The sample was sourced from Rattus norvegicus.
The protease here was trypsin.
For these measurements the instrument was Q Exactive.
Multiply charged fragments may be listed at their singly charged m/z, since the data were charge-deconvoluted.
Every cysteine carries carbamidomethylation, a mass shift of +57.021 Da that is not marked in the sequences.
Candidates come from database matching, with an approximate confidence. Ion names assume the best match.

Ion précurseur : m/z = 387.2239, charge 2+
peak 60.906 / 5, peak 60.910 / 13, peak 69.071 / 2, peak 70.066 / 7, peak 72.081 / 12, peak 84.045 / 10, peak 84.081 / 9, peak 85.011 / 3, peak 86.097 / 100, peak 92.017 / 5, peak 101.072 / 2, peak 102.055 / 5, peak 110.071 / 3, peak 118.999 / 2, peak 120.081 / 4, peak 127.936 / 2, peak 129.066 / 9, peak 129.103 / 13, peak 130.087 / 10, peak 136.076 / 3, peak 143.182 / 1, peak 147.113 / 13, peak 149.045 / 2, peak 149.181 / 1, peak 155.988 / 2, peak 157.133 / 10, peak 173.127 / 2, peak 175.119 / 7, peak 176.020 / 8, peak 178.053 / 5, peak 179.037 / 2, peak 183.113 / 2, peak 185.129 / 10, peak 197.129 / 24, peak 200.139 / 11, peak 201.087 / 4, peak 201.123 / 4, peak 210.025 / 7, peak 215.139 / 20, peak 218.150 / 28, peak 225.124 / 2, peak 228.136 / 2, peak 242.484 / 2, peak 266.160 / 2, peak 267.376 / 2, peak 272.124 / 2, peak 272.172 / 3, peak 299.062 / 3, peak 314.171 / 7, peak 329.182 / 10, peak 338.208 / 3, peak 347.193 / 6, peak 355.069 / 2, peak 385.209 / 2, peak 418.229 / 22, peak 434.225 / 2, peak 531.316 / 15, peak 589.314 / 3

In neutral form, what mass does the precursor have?
By the relation M = (m/z − 1.00728) × 2, M is 772.433 Da.

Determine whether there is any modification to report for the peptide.
No modifications to list.

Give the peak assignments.
m/z 147.113: y1
m/z 218.150: y2
m/z 347.193: y3
m/z 418.229: y4
m/z 531.316: y5
m/z 266.160: y5 2+
m/z 129.103: y1-H2O
m/z 130.087: y1-NH3
m/z 200.139: y2-H2O
m/z 201.123: y2-NH3
m/z 329.182: y3-H2O
m/z 225.124: b2-H2O
m/z 338.208: b3-H2O
m/z 102.055: a1
m/z 215.139: a2
m/z 157.133: int LA-CO
m/z 185.129: int LA
m/z 201.087: int AE
m/z 272.124: int AEA
m/z 314.171: int LAE
m/z 385.209: int LAEA
m/z 84.045: Imm-E-H2O
m/z 84.081: Imm-K-NH3
m/z 86.097: Imm-L/I

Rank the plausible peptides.
#1 EILAEAK (90%)

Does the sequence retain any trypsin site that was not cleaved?
No, none.

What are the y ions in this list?
y1, y2, y3, y4 and y5.

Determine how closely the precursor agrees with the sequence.
A theoretical m/z of 387.2238 puts the error at +0.2 ppm.